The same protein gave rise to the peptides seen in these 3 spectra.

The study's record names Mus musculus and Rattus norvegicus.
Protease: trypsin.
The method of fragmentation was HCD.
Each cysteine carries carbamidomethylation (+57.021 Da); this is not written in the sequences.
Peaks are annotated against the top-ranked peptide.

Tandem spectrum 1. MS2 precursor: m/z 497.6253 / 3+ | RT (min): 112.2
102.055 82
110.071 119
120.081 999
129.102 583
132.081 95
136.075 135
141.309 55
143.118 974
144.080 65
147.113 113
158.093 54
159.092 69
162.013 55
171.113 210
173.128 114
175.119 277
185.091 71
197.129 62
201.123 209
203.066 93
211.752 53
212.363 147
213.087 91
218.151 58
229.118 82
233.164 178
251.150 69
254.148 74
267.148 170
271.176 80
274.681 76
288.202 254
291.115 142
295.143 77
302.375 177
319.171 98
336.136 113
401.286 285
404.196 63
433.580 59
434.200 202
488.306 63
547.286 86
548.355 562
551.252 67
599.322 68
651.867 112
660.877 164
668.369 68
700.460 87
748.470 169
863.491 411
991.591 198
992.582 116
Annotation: 175.119 (y1 +R), 288.202 (y2 +L), 401.286 (y3 +I), 548.355 (y4 +F), 274.681 (y4^2), 748.470 (y6 +SL), 863.491 (y7 +D), 991.591 (y8 +K), 660.877 (y11^2 +ETV), 171.113 (b2 +GL), 158.093 (y1-NH3), 271.176 (y2-NH3), 651.867 (y11-H2O^2), 143.118 (a2), 173.128 (internal TV-CO), 201.123 (internal TV), 203.066 (internal DS), 102.055 (E immonium), 120.081 (F immonium), 992.582 (y8 13C)
Assignment: GLETVKDSLFILR 0.99

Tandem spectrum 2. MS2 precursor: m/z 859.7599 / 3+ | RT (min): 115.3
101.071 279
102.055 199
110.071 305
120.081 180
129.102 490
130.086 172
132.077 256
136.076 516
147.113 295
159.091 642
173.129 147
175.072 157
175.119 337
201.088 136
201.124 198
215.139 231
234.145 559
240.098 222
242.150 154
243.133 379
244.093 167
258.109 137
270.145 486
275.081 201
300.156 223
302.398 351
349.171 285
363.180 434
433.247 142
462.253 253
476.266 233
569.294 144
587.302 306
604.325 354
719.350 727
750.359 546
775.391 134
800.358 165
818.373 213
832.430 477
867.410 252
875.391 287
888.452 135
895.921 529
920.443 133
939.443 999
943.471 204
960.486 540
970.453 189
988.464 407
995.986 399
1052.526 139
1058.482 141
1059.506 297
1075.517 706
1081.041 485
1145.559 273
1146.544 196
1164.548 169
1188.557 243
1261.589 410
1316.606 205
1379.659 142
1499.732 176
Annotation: 147.113 (y1 +K), 234.145 (y2 +S), 349.171 (y3 +D), 462.253 (y4 +L), 1164.548 (y10), 1379.659 (y12 +SK), 867.410 (y15^2 +PQE), 895.921 (y16^2 +G), 939.443 (y17^2 +S), 995.986 (y18^2 +I), 1052.526 (y19^2 +L), 1081.041 (y20^2 +G), 1145.559 (y21^2 +E), 175.072 (b2 +SS), 587.302 (b6), 129.102 (y1-H2O), 130.086 (y1-NH3), 888.452 (y8-H2O), 1146.544 (y10-H2O), 270.145 (b3-H2O), 569.294 (b6-H2O), 300.156 (internal LEG), 101.071 (Q immonium), 102.055 (E immonium)
Assignment: SSLEGLISGPQESKEEAEMILDSK 0.99

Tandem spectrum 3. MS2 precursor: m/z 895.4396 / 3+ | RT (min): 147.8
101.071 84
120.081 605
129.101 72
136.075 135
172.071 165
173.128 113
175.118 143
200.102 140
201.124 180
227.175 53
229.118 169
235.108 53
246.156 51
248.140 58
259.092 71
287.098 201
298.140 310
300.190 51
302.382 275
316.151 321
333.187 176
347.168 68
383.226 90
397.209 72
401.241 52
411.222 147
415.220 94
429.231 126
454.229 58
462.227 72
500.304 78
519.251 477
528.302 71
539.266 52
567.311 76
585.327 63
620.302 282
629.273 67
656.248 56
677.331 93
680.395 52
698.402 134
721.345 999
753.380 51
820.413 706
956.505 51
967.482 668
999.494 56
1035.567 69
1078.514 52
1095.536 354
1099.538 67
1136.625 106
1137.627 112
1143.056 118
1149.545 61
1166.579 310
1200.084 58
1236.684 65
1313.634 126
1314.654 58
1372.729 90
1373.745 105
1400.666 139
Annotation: 175.118 (y1 +R), 246.156 (y2 +A), 333.187 (y3 +S), 462.227 (y4 +E), 519.251 (y5 +G), 620.302 (y6 +T), 721.345 (y7 +T), 820.413 (y8 +V), 967.482 (y9 +F), 1095.536 (y10 +Q), 1166.579 (y11 +A), 1313.634 (y12 +F), 1400.666 (y13 +S), 229.118 (b2 +ID), 316.151 (b3 +S), 429.231 (b4 +I), 528.302 (b5 +V), 585.327 (b6 +G), 698.402 (b7 +L), 956.505 (b9 +EE), 1078.514 (y10-NH3), 539.266 (y10-H2O^2), 1149.545 (y11-NH3), 298.140 (b3-H2O), 411.222 (b4-H2O), 567.311 (b6-H2O), 680.395 (b7-H2O), 201.124 (a2), 401.241 (a4), 500.304 (a5), 200.102 (internal AQ), 235.108 (internal SF), 259.092 (internal EE), 300.190 (internal SIV), 347.168 (internal FAQ), 415.220 (internal DSIV), 101.071 (Q immonium), 120.081 (F immonium), 1314.654 (y12 13C)
Assignment: IDSIVGLEEEAQSFAQFVTTGESAR 0.99

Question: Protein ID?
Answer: Nesprin-1 (Syne1, Q6ZWR6, Mus musculus).